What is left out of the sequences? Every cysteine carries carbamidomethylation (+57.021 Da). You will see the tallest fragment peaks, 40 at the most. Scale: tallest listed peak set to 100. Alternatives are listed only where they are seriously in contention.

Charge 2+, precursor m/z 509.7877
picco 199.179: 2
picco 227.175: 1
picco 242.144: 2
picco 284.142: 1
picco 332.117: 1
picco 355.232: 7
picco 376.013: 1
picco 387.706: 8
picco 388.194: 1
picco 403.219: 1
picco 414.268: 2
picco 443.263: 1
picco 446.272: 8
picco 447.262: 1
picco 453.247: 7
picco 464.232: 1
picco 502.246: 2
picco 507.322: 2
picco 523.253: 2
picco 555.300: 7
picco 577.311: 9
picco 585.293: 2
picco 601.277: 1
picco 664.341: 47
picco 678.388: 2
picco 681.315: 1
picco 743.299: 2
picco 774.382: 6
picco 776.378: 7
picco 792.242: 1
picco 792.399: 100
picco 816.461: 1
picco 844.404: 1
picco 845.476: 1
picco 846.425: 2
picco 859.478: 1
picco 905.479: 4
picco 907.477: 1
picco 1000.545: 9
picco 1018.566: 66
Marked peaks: 446.272: y3 +GK(+86.04)R; 577.311: y4 +M; 664.341: y5 +S; 792.399: y6 +Q; 905.479: y7 +I; 453.247: y7 2+; 227.175: b2 +II; 355.232: b3 +Q; 774.382: y6-H2O; 387.706: y6-H2O 2+; 388.194: y6-NH3 2+; 555.300: b5-H2O; 199.179: a2; 1018.566: precursor
Peptide candidates: {"IIQSMGK(+86.04)R": "high"}
PTMs: hydroxyisobutyrylation on K7
Precursor mass error: -3.2 ppm
Residues whose order the peaks leave open: G6-R8

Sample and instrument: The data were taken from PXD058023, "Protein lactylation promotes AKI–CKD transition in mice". The sample was taken from Mus musculus. Recorded for this sample: material: kidney. The enzyme used for digestion was trypsin. Instrument | timsTOF Pro. Note that fragments of known charge are reported as if singly charged.